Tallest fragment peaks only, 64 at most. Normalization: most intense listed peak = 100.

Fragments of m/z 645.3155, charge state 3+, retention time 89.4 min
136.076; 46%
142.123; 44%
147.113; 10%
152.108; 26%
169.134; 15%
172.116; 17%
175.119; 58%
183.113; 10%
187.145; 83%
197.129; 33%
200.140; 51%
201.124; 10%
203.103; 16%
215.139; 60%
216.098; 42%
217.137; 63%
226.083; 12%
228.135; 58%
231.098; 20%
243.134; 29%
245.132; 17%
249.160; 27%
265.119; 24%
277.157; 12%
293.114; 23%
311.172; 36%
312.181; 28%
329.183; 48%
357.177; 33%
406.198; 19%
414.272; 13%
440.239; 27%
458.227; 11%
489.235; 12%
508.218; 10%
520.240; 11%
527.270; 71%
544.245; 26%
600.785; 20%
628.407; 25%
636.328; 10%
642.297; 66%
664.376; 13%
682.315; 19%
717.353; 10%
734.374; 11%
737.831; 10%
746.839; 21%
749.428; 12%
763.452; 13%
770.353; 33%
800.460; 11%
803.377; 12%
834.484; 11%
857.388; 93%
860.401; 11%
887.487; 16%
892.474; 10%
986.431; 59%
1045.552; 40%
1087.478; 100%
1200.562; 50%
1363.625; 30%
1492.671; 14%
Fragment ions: 175.119 [y1 +R] | 312.181 [y2 +H] | 440.239 [y4 +GA] | 527.270 [y5 +S] | 642.297 [y6 +D] | 770.353 [y7 +Q] | 857.388 [y8 +S] | 986.431 [y9 +E] | 1087.478 [y10 +T] | 544.245 [y10 2+] | 1200.562 [y11 +L] | 600.785 [y11 2+] | 1363.625 [y12 +Y] | 682.315 [y12 2+] | 1492.671 [y13 +E] | 746.839 [y13 2+] | 803.377 [y14 2+ +L] | 860.401 [y15 2+ +N] | 215.139 [b2 +LT] | 329.183 [b3 +N] | 734.374 [b6 +LEY] | 737.831 [y13-H2O 2+] | 197.129 [b2-H2O] | 311.172 [b3-H2O] | 717.353 [b6-NH3] | 187.145 [a2] | 200.140 [internal-NL-CO] | 203.103 [internal-TE-CO] | 216.098 [internal-TN] | 228.135 [internal-NL] | 231.098 [internal-TE] | 243.134 [internal-LE] | 249.160 [internal-YL-CO] | 265.119 [internal-EY-CO] | 277.157 [internal-YL] | 293.114 [internal-EY] | 357.177 [internal-NLE] | 406.198 [internal-LEY] | 458.227 [internal-TNLE] | 520.240 [internal-NLEY] | 136.076 [imm Y]
ID: LTNLEYLTESQDSGAHR 99%
Modified residues: none | Calculated mass: 1932.9177 Da | Precursor error: +3.6 ppm | Cleavages seen: 14 of 16 | Protein's organism: Mus musculus | Observed mass: 1932.925 Da

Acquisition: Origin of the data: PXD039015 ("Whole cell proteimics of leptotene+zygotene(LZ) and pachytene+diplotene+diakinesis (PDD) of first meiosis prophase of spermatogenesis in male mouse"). The origin of the sample is Mus musculus. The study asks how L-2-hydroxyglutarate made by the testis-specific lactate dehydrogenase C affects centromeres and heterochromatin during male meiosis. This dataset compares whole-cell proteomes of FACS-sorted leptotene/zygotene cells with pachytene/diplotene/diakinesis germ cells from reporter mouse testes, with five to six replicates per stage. Digested with trypsin. The measurements used Q Exactive Plus as the mass spectrometer and HCD for fragmentation.